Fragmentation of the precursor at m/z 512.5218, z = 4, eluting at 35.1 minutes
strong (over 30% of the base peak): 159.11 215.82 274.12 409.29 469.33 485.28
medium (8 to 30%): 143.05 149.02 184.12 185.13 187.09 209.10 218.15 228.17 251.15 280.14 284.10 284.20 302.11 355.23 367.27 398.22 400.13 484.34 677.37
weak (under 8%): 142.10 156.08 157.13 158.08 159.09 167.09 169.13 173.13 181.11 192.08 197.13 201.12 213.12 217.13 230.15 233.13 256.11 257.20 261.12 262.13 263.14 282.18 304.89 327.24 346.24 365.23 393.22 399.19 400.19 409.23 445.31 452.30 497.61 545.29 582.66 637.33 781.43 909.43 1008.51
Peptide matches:
1. DWIAAHPYKEEYVVKKA 90%
Precursor error: +0.3 ppm
Bond coverage: 7 of 16
Neutral mass: 2046.058 Da
Residues the ladder does not order: D1-W2, I3-A4, P7-V13, K16-A17
Assigned peaks: [(218.15, "y2"), (346.24, "y3"), (445.31, "y4"), (677.37, "y11++"), (497.61, "y12+++"), (781.43, "y13++"), (582.66, "y15+++"), (302.11, "b2"), (201.12, "y2-NH3"), (284.10, "b2-H2O"), (274.12, "a2"), (159.09, "imm. W")]

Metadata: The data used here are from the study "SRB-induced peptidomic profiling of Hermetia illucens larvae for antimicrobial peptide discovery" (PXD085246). The material is from Hermetia illucens. Sample details: material: whole larvae; time: fifth-instar larvae, 24 h after challenge; treatment: untreated control; extract: 8 M urea lysate, ultrafiltration filtrate (peptides). These are peptides measured without any protease digest. The peptide ions were fragmented by HCD; the mass spectrometer was Q Exactive HF-X.